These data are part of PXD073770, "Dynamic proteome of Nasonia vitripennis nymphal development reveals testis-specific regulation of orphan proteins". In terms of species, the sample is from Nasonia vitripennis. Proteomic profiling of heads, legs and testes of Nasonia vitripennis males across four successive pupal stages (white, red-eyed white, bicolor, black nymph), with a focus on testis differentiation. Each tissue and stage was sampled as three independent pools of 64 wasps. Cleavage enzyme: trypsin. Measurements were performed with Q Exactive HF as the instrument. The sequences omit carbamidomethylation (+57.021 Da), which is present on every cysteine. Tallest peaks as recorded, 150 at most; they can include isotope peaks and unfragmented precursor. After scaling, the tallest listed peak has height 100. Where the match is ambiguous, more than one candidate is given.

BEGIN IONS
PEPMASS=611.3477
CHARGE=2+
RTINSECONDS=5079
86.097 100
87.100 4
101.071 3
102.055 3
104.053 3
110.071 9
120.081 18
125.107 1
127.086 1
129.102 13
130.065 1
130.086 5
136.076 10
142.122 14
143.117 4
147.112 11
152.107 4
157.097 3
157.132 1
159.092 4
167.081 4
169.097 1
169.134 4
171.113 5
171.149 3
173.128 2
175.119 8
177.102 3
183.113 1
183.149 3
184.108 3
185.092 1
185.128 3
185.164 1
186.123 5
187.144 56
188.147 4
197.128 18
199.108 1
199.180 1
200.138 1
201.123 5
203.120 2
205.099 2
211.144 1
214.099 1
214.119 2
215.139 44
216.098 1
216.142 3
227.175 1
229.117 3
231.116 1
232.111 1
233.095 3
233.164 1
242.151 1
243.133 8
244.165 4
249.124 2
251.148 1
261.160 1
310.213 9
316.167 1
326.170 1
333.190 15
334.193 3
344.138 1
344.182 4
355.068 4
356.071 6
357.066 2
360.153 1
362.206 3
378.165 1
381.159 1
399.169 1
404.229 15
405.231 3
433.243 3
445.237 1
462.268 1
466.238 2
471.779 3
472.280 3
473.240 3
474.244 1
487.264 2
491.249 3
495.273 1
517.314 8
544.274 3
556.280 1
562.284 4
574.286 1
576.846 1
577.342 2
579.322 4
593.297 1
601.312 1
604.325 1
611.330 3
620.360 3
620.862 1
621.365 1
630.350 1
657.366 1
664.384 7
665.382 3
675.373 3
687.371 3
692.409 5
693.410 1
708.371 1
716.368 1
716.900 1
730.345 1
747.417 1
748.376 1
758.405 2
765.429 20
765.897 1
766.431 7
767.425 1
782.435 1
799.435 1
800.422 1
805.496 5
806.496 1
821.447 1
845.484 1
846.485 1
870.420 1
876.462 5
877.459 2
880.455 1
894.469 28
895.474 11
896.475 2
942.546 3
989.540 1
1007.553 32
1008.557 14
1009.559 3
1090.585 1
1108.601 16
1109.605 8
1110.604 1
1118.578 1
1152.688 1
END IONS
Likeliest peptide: ITLETFLAWK, probability 99%
Calculated monoisotopic mass: 1220.6805 Da
Precursor mass error: +0.3 ppm
Matched intensity: 70%
Backbone bonds with an ion: 9 of 9
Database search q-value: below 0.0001
Source protein: C3H1-type domain-containing protein (100114401, A0A7M7G8D9)
Order not fixed by the main ion series: none
Peaks accounted for: 86.10 (imm L/I) | 187.14 (a2) | 215.14 (b2) | 1007.55 (y8) | 894.47 (y7) | 765.43 (y6) | 120.08 (imm F) | 197.13 (b2-H2O) | 1108.60 (y9) | 404.23 (y3) | 333.19 (y2) | 1008.56 (y8 M+1) | 129.10 (y1-H2O) | 147.11 (y1) | 895.47 (y7 M+1) | 310.21 (b3-H2O) | 243.13 (internal LE) | 1109.61 (y9 M+1) | 517.31 (y4) | 766.43 (y6 M+1) | 664.38 (y5) | 876.46 (y7-H2O) | 130.09 (y1-NH3) | 188.15 (a2 M+1) | 344.18 (internal TLE) | 159.09 (imm W) | 87.10 (imm L/I M+1) | 1009.56 (y8 M+2) | 216.14 (b2 M+1) | 362.21 (internal TFL) | 665.38 (y5 M+1) | 102.06 (imm E) | 185.13 (internal LA) | 687.37 (b6-H2O) | 405.23 (y3 M+1) | 491.25 (internal LETF) | 433.24 (internal TFLA) | 334.19 (y2 M+1) | 877.46 (y7-H2O M+1) | 896.48 (y7 M+2) | 249.12 (internal TF) | 326.17 (internal TLE-H2O) | 233.16 (internal FL-CO) | 261.16 (internal FL) | 378.17 (internal ETF) | 157.13 (internal LA-CO) | 360.15 (internal ETF-H2O) | 747.42 (y6-H2O) | 989.54 (y8-H2O) | 1110.60 (y9 M+2) | 1090.59 (y9-H2O) | 495.27 (y8-H2O++) | 316.17 (y2-NH3)
Further peaks fit a co-eluting peptide: QMTMVSPLHLLLFGSR, 3+, precursor 610.67. Ions: 175.12 (y1) | 466.24 (y4) | 579.32 (y5) | 692.41 (y6) | 805.50 (y7) | 942.55 (y8) | 1152.69 (y10)